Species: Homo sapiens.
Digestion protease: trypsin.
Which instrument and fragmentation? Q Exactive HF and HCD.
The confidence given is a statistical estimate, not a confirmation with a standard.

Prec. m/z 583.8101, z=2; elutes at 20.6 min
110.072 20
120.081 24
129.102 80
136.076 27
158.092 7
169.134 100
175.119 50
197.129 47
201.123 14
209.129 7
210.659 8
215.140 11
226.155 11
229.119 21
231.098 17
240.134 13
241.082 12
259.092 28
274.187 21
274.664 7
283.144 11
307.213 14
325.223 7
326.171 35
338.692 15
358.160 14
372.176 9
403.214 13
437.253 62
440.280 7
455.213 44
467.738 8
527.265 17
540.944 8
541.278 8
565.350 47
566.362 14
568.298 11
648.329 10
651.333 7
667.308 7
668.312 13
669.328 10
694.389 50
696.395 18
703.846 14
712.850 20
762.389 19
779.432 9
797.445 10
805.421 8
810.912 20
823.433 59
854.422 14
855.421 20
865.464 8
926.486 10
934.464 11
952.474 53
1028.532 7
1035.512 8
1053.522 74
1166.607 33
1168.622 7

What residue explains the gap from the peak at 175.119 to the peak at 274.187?
The gap amounts to 99.068; the matching residue is valine (V) at residue mass 99.068.

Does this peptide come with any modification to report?
The answer is no.

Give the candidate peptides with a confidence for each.
LTEEEKYVR [0.99]

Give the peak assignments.
175.119 y1, 274.187 y2, 437.253 y3, 565.350 y4, 694.389 y5, 823.433 y6, 952.474 y7, 1053.522 y8, 527.265 y8 2+, 215.140 b2, 158.092 y1-NH3, 274.664 y4-NH3 2+, 338.692 y5-H2O 2+, 805.421 y6-H2O, 403.214 y6-H2O 2+, 934.464 y7-H2O, 467.738 y7-H2O 2+, 1035.512 y8-H2O, 197.129 b2-H2O, 326.171 b3-H2O, 455.213 b4-H2O, 1166.607 parent, 231.098 internal-TE, 241.082 internal-EE-H2O, 259.092 internal-EE, 136.076 imm. Y

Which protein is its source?
Small ribosomal subunit protein uS7m (MRPS7, Q9Y2R9), residues 58 to 66.

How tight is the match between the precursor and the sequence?
Error +6.6 ppm vs. calculated m/z 583.8062.

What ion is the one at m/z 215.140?
That's b2 at m/z 215.140, in other words the first 2 residues (LT), charge 1+.